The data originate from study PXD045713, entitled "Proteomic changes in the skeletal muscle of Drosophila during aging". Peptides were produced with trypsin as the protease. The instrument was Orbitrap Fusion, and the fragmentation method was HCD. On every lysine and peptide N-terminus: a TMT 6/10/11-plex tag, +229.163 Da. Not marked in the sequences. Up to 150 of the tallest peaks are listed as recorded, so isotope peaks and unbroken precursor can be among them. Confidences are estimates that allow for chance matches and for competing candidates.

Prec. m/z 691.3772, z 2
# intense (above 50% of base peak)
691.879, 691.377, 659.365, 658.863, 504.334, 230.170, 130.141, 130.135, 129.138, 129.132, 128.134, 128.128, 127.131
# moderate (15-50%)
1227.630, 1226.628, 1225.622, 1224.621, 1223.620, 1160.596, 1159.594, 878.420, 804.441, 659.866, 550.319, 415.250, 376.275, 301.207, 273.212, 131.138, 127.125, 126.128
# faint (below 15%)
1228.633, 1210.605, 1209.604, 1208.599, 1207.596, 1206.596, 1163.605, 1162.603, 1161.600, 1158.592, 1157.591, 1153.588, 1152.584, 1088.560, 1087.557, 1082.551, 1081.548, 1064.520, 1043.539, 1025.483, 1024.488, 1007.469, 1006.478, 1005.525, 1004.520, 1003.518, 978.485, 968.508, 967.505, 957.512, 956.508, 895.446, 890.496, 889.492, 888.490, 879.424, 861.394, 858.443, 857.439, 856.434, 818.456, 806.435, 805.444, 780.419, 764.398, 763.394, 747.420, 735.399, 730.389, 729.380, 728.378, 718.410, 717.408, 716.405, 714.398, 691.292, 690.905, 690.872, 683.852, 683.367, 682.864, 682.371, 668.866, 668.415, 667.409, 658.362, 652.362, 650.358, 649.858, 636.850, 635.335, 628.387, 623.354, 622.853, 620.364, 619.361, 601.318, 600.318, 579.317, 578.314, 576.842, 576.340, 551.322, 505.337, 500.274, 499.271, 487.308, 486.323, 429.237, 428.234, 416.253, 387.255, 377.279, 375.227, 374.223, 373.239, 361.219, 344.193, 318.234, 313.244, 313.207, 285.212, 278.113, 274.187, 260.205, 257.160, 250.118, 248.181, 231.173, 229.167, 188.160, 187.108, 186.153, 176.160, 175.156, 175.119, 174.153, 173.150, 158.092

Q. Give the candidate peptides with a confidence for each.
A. ANYGQDQK
How sure: 0.99

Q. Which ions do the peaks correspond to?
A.
y1 376.275
y2 504.334
y3 619.361
y4 747.420
y5 804.441
y6 967.505
y7 1081.548
b1 301.207
b2 415.250
b3 578.314
b4 635.335
b5 763.394
b6 878.420
b7 1006.478
y2-18 486.323
y2-17 487.308
y7-17 1064.520
b6-17 861.394
a1 273.212
a2 387.255
a3 550.319
a5 735.399
a7 978.485
precursor-18^2 682.371
precursor-17^2 682.864
precursor^2 691.377
tag ion 230.170
reporter 126.128
reporter 127.125
reporter 127.131
reporter 128.128
reporter 128.134
reporter 129.132
reporter 129.138
reporter 130.135
reporter 130.141
reporter 131.138
tag ion isotope 231.173
y1 isotope 377.279
b2 isotope 416.253
y2 isotope 505.337
a3 isotope 551.322
b3 isotope 579.317
y3 isotope 620.364
precursor-17^2 isotope 683.367
precursor^2 isotope 691.879
b5 isotope 764.398
y5 isotope 805.444
b6 isotope 879.424
y6 isotope 968.508
y7 isotope 1082.551
Likely co-fragmented peptide: M[Oxidation]DATQQVSVR/2 at m/z 690.36, with y1 175.119, y2 274.187, y3 361.219, y6 716.405, y8 888.490, y9 1003.518